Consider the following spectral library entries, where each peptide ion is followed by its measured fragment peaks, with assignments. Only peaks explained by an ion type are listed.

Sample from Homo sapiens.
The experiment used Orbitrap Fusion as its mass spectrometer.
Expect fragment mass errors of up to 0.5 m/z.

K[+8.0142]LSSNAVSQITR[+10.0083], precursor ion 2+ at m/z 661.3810
[185.11, 18] (y1)
[232.18, 11] (b2-H2O)
[250.17, 11] (b2)
[286.14, 7] (y2)
[337.24, 6] (b3)
[357.15, 5] (y6++)
[399.23, 5] (y3)
[614.29, 23] (y5)
[652.54, 15] (parent-H2O++)
[708.33, 5] (b7)
[713.39, 17] (y6)
[714.38, 6] (y6 isotope)
[784.38, 16] (y7)
[785.35, 6] (y7 isotope)
[898.50, 14] (y8)
[899.42, 9] (y8 isotope)
[985.46, 24] (y9)
[986.48, 10] (y9 isotope)
[1054.46, 5] (y10-H2O)
[1055.50, 6] (y10-NH3)
[1072.53, 100] (y10)
[1073.50, 51] (y10 isotope)
[1185.55, 31] (y11)
[1186.58, 26] (y11 isotope)
How sure: 0.99

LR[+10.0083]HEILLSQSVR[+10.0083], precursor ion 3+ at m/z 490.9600
[167.13, 8] (y1-H2O)
[185.10, 54] (y1)
[209.14, 8] (b3++)
[263.13, 8] (b2-NH3)
[266.21, 9] (y2-H2O)
[273.69, 40] (b4++)
[280.19, 10] (b2)
[284.17, 9] (y2)
[330.34, 37] (b5++)
[371.22, 17] (y3)
[386.63, 11] (b6++)
[417.27, 23] (b3)
[454.27, 8] (y8-H2O++)
[481.30, 7] (y4-H2O)
[482.21, 11] (y4-NH3)
[499.25, 22] (y4)
[518.29, 11] (a4)
[546.28, 76] (b4)
[547.23, 25] (b4 isotope)
[585.23, 8] (b10-H2O++)
[586.31, 100] (y5)
[587.29, 20] (y5 isotope)
[659.38, 55] (b5)
[660.28, 22] (b5 isotope)
[699.37, 56] (y6)
[700.33, 23] (y6 isotope)
[772.46, 30] (b6)
[773.43, 13] (b6 isotope)
[812.41, 25] (y7)
[813.45, 10] (y7 isotope)
How sure: 0.99

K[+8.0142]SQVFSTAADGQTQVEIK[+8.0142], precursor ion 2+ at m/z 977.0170
[155.09, 81] (y1)
[268.24, 67] (y2)
[352.19, 53] (b3)
[379.24, 64] (y3-H2O)
[397.32, 67] (y3)
[423.33, 51] (a4)
[451.35, 74] (b4)
[496.36, 56] (y4)
[570.35, 43] (a5)
[598.37, 67] (b5)
[857.51, 42] (b8)
[910.61, 63] (y8)
[911.52, 97] (b9-NH3)
[928.50, 47] (b9)
[1026.53, 45] (b10-NH3)
[1096.54, 46] (y10)
[1355.65, 47] (y13)
[1439.77, 87] (b14-H2O)
[1440.73, 100] (b14-NH3)
How sure: 0.99

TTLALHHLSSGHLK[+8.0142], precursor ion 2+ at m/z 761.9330
[137.10, 100] (y1-H2O)
[155.07, 70] (y1)
[175.05, 16] (a2)
[185.09, 34] (b2-H2O)
[251.13, 15] (y2-NH3)
[268.15, 18] (y2)
[298.17, 35] (b3-H2O)
[316.09, 21] (b3)
[387.21, 30] (b4)
[482.25, 17] (b5-H2O)
[512.34, 21] (y9++)
[628.50, 32] (b12++)
[636.35, 37] (y6)
[749.41, 32] (y7)
[752.58, 50] (parent-H2O++)
[774.44, 18] (b7)
[886.46, 48] (y8)
[1023.48, 41] (y9)
[1024.50, 26] (y9 isotope)
[1136.57, 17] (y10)
How sure: 0.99

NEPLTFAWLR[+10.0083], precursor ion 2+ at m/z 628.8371
[120.06, 11] (imm. F)
[159.00, 7] (imm. W)
[185.08, 26] (y1)
[216.08, 38] (a2)
[226.03, 15] (b2-H2O)
[244.06, 16] (b2)
[298.08, 11] (y2)
[341.11, 7] (b3)
[466.26, 6] (y3-H2O)
[484.25, 12] (y3)
[485.26, 5] (y3 isotope)
[498.39, 17] (y8-H2O++)
[507.49, 10] (y8++)
[555.33, 22] (y4)
[556.27, 5] (y4 isotope)
[702.38, 32] (y5)
[703.35, 11] (y5 isotope)
[803.46, 87] (y6)
[804.43, 35] (y6 isotope)
[898.47, 5] (y7-H2O)
[916.49, 34] (y7)
[917.48, 15] (y7 isotope)
[995.46, 4] (y8-H2O)
[1013.52, 100] (y8)
[1014.51, 55] (y8 isotope)
How sure: 0.99

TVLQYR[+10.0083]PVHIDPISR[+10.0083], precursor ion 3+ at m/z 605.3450
[167.05, 3] (y1-H2O)
[173.10, 87] (a2)
[183.04, 7] (b2-H2O)
[185.05, 15] (y1)
[201.06, 22] (b2)
[272.05, 4] (y2)
[464.22, 8] (y4-H2O)
[482.25, 100] (y4)
[483.24, 17] (y4 isotope)
[538.78, 11] (y13+++)
[597.33, 8] (y5)
[598.31, 3] (y5 isotope)
[686.96, 15] (y11++)
[710.41, 9] (y6)
[750.71, 18] (y12++)
[807.59, 47] (y13++)
[967.46, 9] (b8)
[968.51, 5] (b8 isotope)
[1043.51, 8] (y9)
[1044.51, 6] (y9 isotope)
How sure: 0.99